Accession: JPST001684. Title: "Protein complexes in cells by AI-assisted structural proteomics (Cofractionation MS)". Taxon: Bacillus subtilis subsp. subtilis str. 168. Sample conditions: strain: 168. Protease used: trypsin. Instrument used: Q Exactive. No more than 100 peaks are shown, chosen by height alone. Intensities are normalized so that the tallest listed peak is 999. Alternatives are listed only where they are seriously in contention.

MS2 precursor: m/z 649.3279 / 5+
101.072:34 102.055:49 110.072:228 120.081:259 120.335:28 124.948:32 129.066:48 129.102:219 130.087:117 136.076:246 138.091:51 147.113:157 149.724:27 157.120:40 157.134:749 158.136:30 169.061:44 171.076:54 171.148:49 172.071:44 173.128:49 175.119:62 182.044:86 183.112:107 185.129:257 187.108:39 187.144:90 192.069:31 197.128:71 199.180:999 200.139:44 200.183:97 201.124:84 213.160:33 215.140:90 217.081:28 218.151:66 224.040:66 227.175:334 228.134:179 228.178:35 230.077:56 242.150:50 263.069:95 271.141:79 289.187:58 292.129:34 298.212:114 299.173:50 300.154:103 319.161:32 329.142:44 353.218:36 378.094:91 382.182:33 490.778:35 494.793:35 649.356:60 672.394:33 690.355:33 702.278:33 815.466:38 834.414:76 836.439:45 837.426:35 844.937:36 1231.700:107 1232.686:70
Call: LIAIDM[Oxidation]DGTLLNDHHEVTEEVRDALHAAK
ID confidence: 60%
Could also be: none close
Fragment assignments: 102.055: imm E, 110.072: imm H, 129.102: y1-H2O, 130.087: y1-NH3, 147.113: y1, 199.180: a2, 200.139: y2-H2O, 200.183: a2 isotope, 201.124: y2-NH3, 218.151: y2, 227.175: b2, 228.178: b2 isotope, 289.187: y3, 298.212: b3, 300.154: int AID, 378.094: int DM[Oxidation]D